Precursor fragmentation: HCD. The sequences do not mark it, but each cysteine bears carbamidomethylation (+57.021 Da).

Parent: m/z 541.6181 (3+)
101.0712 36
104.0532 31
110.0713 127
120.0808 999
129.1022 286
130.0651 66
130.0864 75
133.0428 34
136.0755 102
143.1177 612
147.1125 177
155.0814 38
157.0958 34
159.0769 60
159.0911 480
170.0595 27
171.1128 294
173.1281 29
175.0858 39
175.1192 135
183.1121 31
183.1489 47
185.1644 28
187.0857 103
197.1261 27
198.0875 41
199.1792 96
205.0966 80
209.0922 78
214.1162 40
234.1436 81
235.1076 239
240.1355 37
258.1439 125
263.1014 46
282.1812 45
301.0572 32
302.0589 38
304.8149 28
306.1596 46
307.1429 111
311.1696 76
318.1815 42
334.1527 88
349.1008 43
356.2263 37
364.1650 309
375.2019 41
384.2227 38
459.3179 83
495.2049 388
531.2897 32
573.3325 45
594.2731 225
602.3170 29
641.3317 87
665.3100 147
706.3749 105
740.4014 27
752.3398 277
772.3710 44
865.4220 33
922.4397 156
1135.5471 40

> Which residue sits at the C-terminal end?
Lysine, written K.

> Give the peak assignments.
104.05,immonium M
120.08,immonium F
129.10,y1-H2O
130.09,y1-NH3
133.04,immonium C(cam)
143.12,a2
147.11,y1
157.10,internal GV
159.08,internal SA
171.11,b2
205.10,internal FG
214.12,internal GGV
240.14,internal GLS-H2O
258.14,internal GLS
307.14,y2
318.18,b3
349.10,internal MGC
364.17,y3
375.20,b4
495.20,y4
594.27,y5
665.31,y6
740.40,b9-H2O
752.34,y7
865.42,y8
922.44,y9
1135.55,y12

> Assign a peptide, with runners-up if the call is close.
1. AVFGLGGVGLSAVMGCK (high, 99%)